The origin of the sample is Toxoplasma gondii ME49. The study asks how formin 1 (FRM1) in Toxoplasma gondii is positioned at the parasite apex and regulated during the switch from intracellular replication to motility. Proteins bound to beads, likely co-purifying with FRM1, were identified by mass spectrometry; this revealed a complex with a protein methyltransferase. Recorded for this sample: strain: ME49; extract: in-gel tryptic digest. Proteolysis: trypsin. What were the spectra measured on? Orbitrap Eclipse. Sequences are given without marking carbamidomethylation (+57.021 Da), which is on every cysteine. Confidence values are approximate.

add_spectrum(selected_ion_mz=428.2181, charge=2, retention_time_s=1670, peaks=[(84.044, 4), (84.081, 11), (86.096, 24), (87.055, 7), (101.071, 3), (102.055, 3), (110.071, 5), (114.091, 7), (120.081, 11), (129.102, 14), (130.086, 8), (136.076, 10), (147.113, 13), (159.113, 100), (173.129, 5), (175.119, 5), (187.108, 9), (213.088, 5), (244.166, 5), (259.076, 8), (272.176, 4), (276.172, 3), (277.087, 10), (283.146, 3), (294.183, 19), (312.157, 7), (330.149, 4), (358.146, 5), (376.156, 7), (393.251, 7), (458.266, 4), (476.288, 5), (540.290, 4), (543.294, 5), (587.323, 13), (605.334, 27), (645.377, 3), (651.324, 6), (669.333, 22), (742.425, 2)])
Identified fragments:
147.113	y1
294.183	y2
393.251	y3
540.290	y4
669.333	y5
187.108	b2
129.102	y1-H2O
130.086	y1-NH3
276.172	y2-H2O
476.288	y4-CH4SO
605.334	y5-CH4SO
651.324	y5-H2O
159.113	a2
259.076	EM(ox)-H2O internal
277.087	EM(ox) internal
358.146	VEM(ox)-H2O internal
376.156	VEM(ox) internal
84.044	immonium E-H2O
84.081	immonium K-NH3
102.055	immonium E
120.081	immonium F
Sequence: SVEM(ox)VFK (99%)
Elemental formula: C38H62N8O12S | Theoretical neutral mass: 854.4208 Da | Mass error: +1.0 ppm | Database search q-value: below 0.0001 | Organism: Toxoplasma gondii | Order taken from the database: S1-V2